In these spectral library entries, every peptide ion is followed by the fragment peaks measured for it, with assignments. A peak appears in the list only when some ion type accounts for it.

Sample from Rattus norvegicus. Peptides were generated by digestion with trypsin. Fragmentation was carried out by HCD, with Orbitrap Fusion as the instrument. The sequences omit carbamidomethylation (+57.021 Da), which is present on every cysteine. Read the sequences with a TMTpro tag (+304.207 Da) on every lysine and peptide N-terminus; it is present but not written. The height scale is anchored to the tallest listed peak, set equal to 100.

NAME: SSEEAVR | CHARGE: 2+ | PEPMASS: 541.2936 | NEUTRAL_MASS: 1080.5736
# M/Z,RA,assignment
143.118,5,int AV-CO
157.108,3,y1-H2O
158.092,15,y1-NH3
171.113,3,int AV
175.119,100,y1
199.071,2,int SE-H2O
201.087,3,int EA
217.082,5,int SE
257.161,15,y2-NH3
259.092,2,int EE
274.187,8,y2
305.215,3,intact tag
328.114,2,int SEE-H2O
328.198,8,y3-NH3
330.129,3,int EEA
345.225,49,y3
346.125,5,int SEE
392.247,9,b1
417.162,6,int SEEA
457.241,3,y4-NH3
461.268,3,b2-H2O
474.267,34,y4
479.278,8,b2
532.289,6,parent-H2O^2+
580.326,6,a3
603.310,3,y5
608.321,26,b3
690.342,8,y6
709.369,7,a4
737.364,43,b4
780.406,6,a5
790.390,3,b5-H2O
808.401,36,b5
879.474,3,a6
907.471,3,b6
Estimated probability: 0.99

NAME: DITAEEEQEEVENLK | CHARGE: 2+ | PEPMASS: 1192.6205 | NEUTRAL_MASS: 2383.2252
# M/Z,RA,assignment
258.109,11,int EQ
259.093,5,int EE
305.215,25,intact tag
369.141,6,int EEQ-H2O
387.151,9,int EEQ
420.242,100,b1
451.320,82,y1
505.331,16,a2
533.326,35,b2
564.404,32,y2
634.373,45,b3
677.415,8,a4
678.447,43,y3
687.399,6,b4-H2O
705.411,27,b4
807.489,36,y4
834.453,32,b5
906.559,9,y5
963.498,32,b6
1092.539,16,b7
1164.646,10,y7
1183.612,13,parent-H2O^2+
1220.596,9,b8
1349.637,14,b9
1478.683,20,b10
1577.743,10,b11
Estimated probability: 0.99

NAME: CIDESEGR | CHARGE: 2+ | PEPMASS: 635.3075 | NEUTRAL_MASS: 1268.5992
# M/Z,RA,assignment
158.092,26,y1-NH3
175.119,49,y1
215.114,12,y2-NH3
217.082,7,int ES
229.118,5,int ID
232.140,70,y2
245.077,7,int DE
305.215,24,intact tag
361.183,7,y3
437.251,8,a1
448.215,36,y4
465.245,29,b1
559.247,19,y5-H2O
560.230,5,y5-NH3
577.258,100,y5
578.329,7,b2
692.284,10,y6
693.356,37,b3
794.404,5,a4
805.370,10,y7
822.399,13,b4
891.419,5,b5-H2O
909.431,7,b5
1038.473,8,b6
Estimated probability: 0.99